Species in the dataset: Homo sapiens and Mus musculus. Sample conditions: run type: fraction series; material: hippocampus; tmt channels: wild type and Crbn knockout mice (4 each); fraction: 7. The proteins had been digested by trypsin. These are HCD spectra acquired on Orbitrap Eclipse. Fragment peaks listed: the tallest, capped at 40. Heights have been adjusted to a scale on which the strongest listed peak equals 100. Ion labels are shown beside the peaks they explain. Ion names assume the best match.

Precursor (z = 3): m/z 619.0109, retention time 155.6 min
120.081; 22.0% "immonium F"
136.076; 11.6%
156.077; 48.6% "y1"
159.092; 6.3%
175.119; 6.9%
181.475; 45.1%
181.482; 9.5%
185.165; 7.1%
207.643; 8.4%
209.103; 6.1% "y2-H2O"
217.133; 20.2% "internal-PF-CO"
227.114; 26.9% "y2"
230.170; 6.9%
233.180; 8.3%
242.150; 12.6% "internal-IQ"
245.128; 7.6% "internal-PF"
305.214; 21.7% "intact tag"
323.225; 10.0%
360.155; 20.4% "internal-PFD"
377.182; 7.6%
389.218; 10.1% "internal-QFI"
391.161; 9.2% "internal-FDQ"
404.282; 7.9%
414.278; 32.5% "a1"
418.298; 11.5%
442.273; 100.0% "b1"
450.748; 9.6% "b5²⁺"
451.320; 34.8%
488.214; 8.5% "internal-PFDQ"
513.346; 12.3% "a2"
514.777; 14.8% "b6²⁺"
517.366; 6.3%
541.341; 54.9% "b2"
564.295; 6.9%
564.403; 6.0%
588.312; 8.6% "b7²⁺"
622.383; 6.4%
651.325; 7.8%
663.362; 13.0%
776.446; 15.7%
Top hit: (+304.21)-HVPFDQFIQLVAH, confident
Cleavages seen: 7 of 12; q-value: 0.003; Precursor neutral mass: 1854.011 Da; Cleavage: one end was not made by the enzyme; Residues the ladder does not order: P3-D5, I8-V11